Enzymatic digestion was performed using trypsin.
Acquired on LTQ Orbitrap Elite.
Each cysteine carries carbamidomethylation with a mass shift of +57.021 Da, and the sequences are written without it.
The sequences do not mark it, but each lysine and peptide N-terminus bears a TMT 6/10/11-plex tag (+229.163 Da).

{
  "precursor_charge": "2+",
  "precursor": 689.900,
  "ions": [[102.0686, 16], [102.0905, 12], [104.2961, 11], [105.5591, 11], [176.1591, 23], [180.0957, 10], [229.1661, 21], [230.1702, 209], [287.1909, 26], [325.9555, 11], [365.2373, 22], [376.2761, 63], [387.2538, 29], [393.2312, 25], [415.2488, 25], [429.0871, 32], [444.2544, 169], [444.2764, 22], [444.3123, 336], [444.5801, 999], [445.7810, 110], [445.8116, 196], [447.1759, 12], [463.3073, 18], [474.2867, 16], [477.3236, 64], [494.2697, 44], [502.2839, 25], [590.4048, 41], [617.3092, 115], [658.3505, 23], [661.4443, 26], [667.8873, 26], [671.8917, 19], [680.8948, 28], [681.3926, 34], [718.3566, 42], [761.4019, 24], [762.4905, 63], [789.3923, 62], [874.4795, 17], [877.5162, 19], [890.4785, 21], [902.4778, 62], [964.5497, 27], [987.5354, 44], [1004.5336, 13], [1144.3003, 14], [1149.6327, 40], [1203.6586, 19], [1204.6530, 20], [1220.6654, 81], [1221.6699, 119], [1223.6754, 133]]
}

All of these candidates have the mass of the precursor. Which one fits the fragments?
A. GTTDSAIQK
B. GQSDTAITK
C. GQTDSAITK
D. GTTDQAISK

Best fit: B

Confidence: 0.99
Annotated peaks:
mz,ion
230.1702,tag ion
617.3092,b4
477.3236,y2
376.2761,y1
762.4905,y5
902.4778,b7
789.3923,b6
718.3566,b5
590.4048,y3
681.3926,p-NH3²⁺
387.2538,a2
680.8948,p-H2O²⁺
964.5497,y7
287.1909,b1
661.4443,y4
415.2488,b2
502.2839,b3
761.4019,a6
877.5162,y6
874.4795,a7
474.2867,a3